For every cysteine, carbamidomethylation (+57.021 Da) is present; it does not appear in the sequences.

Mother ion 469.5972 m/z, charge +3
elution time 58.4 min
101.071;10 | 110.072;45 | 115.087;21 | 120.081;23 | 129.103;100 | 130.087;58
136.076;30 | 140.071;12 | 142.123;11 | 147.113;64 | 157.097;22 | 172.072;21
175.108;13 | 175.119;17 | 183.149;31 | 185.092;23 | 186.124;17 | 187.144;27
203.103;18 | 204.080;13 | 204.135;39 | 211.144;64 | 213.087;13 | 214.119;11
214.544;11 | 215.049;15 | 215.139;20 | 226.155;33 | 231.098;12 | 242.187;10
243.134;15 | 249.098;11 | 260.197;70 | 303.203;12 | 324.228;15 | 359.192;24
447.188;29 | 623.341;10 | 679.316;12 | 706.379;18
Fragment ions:
y1 +K: 147.113
y2 +G: 204.135
y3 +V: 303.203
b2 +VG: 157.097
y1-NH3: 130.087
y2-H2O: 186.124
a2: 129.103
Imm-Q: 101.071
Imm-H: 110.072
Proposed peptide: VGNLQHELVNVGK (prob. 65%)

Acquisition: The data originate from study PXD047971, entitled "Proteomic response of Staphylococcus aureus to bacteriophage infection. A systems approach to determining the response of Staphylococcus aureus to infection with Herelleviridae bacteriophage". The sample derives from Staphylococcus aureus. The peptides result from digestion with trypsin. Acquisition was done on Q Exactive HF.